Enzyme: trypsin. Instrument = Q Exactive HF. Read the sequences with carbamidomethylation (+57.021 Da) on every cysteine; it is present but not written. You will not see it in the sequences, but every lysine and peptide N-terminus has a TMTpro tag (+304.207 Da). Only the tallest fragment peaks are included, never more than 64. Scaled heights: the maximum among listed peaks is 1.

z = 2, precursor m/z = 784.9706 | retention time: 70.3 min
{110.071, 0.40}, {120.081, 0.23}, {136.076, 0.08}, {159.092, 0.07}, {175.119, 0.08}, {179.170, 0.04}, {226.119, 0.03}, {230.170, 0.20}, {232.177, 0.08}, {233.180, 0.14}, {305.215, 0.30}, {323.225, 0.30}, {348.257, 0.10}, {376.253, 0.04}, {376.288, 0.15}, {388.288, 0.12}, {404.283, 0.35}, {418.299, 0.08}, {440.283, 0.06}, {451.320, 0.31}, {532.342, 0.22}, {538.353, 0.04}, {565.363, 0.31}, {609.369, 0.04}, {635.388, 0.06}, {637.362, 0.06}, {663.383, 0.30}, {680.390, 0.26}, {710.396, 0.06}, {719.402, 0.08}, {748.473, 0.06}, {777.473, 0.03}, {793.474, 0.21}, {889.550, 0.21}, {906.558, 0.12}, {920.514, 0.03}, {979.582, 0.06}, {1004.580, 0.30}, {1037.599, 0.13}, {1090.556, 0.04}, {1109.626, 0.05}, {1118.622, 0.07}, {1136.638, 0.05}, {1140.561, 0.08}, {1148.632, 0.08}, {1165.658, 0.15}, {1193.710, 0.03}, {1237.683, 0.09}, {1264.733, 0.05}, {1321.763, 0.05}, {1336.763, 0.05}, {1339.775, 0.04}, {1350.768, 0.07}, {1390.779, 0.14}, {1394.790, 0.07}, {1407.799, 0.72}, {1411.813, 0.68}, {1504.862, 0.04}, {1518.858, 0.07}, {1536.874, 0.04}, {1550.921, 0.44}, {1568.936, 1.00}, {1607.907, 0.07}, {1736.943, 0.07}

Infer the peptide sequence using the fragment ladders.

Neutral mass 1567.927 Da (precursor m/z 784.9706, 2+).

The y-ion series, read from the C-terminus, with a start of 19.018 (water plus a proton):
y1 451.320: +432.302 = K(+304.21)
y2 565.363: +114.043 = N
y3 680.390: +115.027 = D
y4 793.474: +113.084 = L/I
y5 906.558: +113.084 = L/I
y6 1037.599: +131.041 = M
y7 1165.658: +128.059 = Q
Whole peptide (MH+) minus the last y ion: 403.28 = V with the terminal +304.21

b ladder (N-terminus first), start = proton (1.007):
b1 404.283: +403.276 = V with the terminal +304.21
b2 532.342: +128.059 = Q
b3 663.383: +131.041 = M
b5 889.550: +226.167 = maybe L/I + L/I
b6 1004.580: +115.030 = D
b7 1118.622: +114.042 = N
How far from the last b ion to MH+ minus water? 432.30 = K(+304.21)

Peptide match VQMLIDNK; calc. mass 1567.925 Da. Note that the steps do not separate L from I.

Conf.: 99%
Explained peaks: whole tag 305.22, a1 376.29, b1 404.28, y1 451.32, b2 532.34, y2 565.36, a3 635.39, b3 663.38, y3 680.39, y4 793.47, b5 889.55, y5 906.56, b6 1004.58, y6 1037.60, b7 1118.62, y7-NH3 1148.63, y7 1165.66, prec 1568.94